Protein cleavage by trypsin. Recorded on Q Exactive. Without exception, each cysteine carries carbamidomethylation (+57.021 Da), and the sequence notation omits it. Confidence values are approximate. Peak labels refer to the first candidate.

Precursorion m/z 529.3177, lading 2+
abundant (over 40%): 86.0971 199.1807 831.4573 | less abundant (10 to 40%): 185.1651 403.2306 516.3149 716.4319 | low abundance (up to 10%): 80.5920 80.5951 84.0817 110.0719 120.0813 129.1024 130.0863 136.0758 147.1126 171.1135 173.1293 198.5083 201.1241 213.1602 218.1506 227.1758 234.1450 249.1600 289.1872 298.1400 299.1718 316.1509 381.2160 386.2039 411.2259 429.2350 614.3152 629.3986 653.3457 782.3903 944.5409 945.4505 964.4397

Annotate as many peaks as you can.
147.11 is y1; 218.15 is y2; 289.19 is y3; 403.23 is y4; 516.31 is y5; 629.40 is y6; 716.43 is y7; 831.46 is y8; 944.54 is y9; 227.18 is b2; 429.24 is b4; 129.10 is y1-H2O; 130.09 is y1-NH3; 201.12 is y2-NH3; 386.20 is y4-NH3; 411.23 is b4-H2O; 199.18 is a2; 298.14 is int. LDS-H2O; 299.17 is int. LNA; 316.15 is int. LDS; 84.08 is immonium K-NH3; 86.10 is immonium L/I

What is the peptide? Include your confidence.
1. LLDSILNAAK [near certain, 99%]

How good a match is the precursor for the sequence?
m/z calculated: 529.3162. Resulting error: +2.8 ppm.

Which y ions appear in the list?
y1, y2, y3, y4, y5, y6, y7, y8 and y9.

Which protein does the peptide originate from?
Flavodoxin-like domain-containing protein (FUT82_13170, A0A0B7GRI6, Treponema phagedenis), residues 16 to 25.

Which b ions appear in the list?
b2 and b4.